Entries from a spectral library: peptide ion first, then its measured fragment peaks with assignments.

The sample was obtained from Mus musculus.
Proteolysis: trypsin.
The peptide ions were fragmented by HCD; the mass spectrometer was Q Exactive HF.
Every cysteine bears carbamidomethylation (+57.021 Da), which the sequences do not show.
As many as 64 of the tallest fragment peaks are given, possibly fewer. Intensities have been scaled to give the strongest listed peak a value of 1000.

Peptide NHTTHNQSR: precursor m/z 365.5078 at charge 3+
* 101.060 58
* 104.951 36
* 107.879 41
* 109.101 42
* 110.071 1000 <imm H>
* 111.055 126
* 112.087 62 <imm R-NH3>
* 129.102 160
* 129.610 37
* 147.917 39
* 149.023 56
* 156.077 44
* 158.092 78 <y(1)-NH3>
* 175.119 164 <y(1)>
* 179.904 68
* 207.088 62
* 211.853 56
* 211.872 66
* 220.885 58
* 224.113 47 <a(2)>
* 233.330 40
* 235.083 310 <b(2)-NH3>
* 239.114 89 <int(HT)>
* 240.994 63
* 241.994 50
* 246.884 45
* 252.051 54
* 252.109 225 <b(2)>
* 259.861 168
* 262.151 229 <y(2)>
* 278.855 64
* 294.921 87
* 336.128 51 <b(3)-NH3>
* 343.248 43
* 346.825 81
* 347.798 147
* 353.155 71 <b(3)>
* 383.848 73
* 390.208 285 <y(3)>
* 419.173 50
* 436.192 85 <b(4)-H2O>
* 487.223 192 <y(4)-NH3>
* 504.251 556 <y(4)>
* 515.217 62
* 550.308 42
* 596.439 40
* 641.310 108 <y(5)>
Probability correct: 0.99

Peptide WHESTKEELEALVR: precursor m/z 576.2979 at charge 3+
* 102.055 238 <imm E>
* 103.021 164
* 110.071 412 <imm H>
* 118.998 297
* 120.081 234
* 129.102 1000
* 130.087 89
* 133.085 130
* 134.993 419
* 136.075 275
* 147.112 147
* 153.003 625
* 159.091 662 <imm W>
* 159.112 240
* 160.042 132
* 166.061 128
* 170.060 157
* 171.149 169
* 175.119 445 <y(1)>
* 176.019 144
* 178.053 840
* 180.047 152
* 195.112 96
* 197.129 96
* 199.180 112
* 210.025 505
* 212.020 162
* 212.040 118
* 213.171 123
* 215.139 122 <int(EL-CO)>
* 217.081 110 <int(ES)>
* 224.118 203
* 243.133 90 <int(EL)>
* 263.138 90
* 267.108 117 <int(HE)>
* 272.175 160
* 274.187 125 <y(2)>
* 294.180 101 <y(5)(2+)>
* 296.151 109 <a(2)>
* 307.117 232
* 324.145 869 <b(2)>
* 329.191 91
* 355.069 117
* 387.269 207 <y(3)>
* 402.235 120
* 453.183 133 <b(3)>
* 458.307 574 <y(4)>
* 514.273 350 <y(13)(3+)>
* 557.259 103
* 559.253 100
* 570.619 247 <p-NH3(3+)>
* 587.349 893 <y(5)>
* 595.300 91
* 623.247 92 <b(5)-H2O>
* 631.370 93
* 641.262 118 <b(5)>
* 693.365 176 <y(12)-H2O(2+)>
* 695.459 238
* 700.435 471 <y(6)>
* 702.366 290 <y(12)(2+)>
* 770.897 138 <y(13)(2+)>
* 815.461 88
* 829.477 415 <y(7)>
* 958.519 328 <y(8)>
Probability correct: 0.99

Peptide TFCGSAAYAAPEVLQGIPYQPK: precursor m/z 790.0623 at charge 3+
* 101.071 118 <imm Q>
* 102.055 58 <imm E>
* 103.022 78
* 118.999 55
* 120.081 154 <imm F>
* 129.102 150 <y(1)-H2O>
* 133.043 107 <imm C(cam)>
* 136.075 169 <imm Y>
* 147.113 66 <y(1)>
* 175.118 120
* 176.020 64
* 178.053 184
* 197.129 80
* 199.108 71 <int(PE-CO)>
* 203.019 128
* 210.025 158
* 212.041 77
* 215.139 138
* 221.128 172 <a(2)>
* 226.154 60 <y(2)-H2O>
* 227.102 429 <int(PE)>
* 233.129 78
* 233.164 117
* 242.150 95 <int(LQ)>
* 244.165 403 <y(2)>
* 249.124 68 <b(2)>
* 261.128 99
* 261.160 92
* 299.174 79 <int(LQG)>
* 316.675 61 <y(5)(2+)>
* 326.171 290 <int(PEV)>
* 354.213 55 <y(3)-H2O>
* 355.202 90 <y(3)-NH3>
* 372.225 62 <y(3)>
* 389.182 375 <int(PYQ)>
* 476.262 61
* 559.289 60
* 567.313 71 <int(PEVLQ)>
* 624.338 71 <int(PEVLQG)>
* 632.340 1000 <y(5)>
* 677.264 87 <b(7)-H2O>
* 695.281 60 <b(7)>
* 743.384 56
* 745.420 109 <y(6)>
* 802.447 387 <y(7)>
* 825.893 75
* 826.391 107
* 840.339 63 <b(8)-H2O>
* 858.339 87 <b(8)>
* 882.946 86
* 911.375 71 <b(9)-H2O>
* 913.477 117 <y(8)-NH3>
* 929.385 75 <b(9)>
* 930.512 150 <y(8)>
* 931.500 65
* 946.962 61
* 982.409 119 <b(10)-H2O>
* 997.489 64
* 1000.411 108 <b(10)>
* 1043.590 128 <y(9)>
* 1103.604 71
* 1142.651 62 <y(10)>
* 1226.517 56 <b(12)>
* 1368.780 102
Probability correct: 0.99